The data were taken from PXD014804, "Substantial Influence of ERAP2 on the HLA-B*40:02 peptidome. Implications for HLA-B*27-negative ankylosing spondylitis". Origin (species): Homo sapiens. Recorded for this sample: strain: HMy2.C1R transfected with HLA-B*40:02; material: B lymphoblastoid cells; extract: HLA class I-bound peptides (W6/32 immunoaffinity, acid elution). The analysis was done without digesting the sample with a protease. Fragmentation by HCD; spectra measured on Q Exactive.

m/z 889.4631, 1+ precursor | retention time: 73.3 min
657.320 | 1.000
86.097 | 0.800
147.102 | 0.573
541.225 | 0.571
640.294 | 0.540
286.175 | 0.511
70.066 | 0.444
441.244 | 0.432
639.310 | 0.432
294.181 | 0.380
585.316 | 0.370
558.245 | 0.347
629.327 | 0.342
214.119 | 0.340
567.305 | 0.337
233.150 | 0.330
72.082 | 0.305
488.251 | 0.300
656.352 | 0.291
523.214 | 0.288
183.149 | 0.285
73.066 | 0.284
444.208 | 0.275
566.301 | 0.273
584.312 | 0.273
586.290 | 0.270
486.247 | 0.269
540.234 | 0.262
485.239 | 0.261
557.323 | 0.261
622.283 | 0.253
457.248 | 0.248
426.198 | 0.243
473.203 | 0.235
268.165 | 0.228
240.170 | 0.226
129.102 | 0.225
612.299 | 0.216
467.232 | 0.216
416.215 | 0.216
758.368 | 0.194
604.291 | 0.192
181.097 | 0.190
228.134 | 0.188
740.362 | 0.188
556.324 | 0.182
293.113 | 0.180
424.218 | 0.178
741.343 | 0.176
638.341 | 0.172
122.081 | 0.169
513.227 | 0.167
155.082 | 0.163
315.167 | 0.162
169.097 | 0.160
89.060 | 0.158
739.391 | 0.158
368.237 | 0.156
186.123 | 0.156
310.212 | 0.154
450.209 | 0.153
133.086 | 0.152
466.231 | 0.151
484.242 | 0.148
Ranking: {"SEGGLNVTL": "50%", "VASGENVTL": "45%"}
More than one peptide fits the precursor and some of the fragments.
Fragment ions for the first candidate: 72.082: Imm-V, 86.097: Imm-L/I, 228.134: internal GGL, 233.150: y(2), 315.167: internal NVT, 416.215: a(5), 426.198: b(5)-H2O, 444.208: b(5), 541.225: b(6)-NH3, 629.327: a(7), 639.310: b(7)-H2O, 640.294: b(7)-NH3, 657.320: b(7), 740.362: b(8)-H2O, 741.343: b(8)-NH3, 758.368: b(8)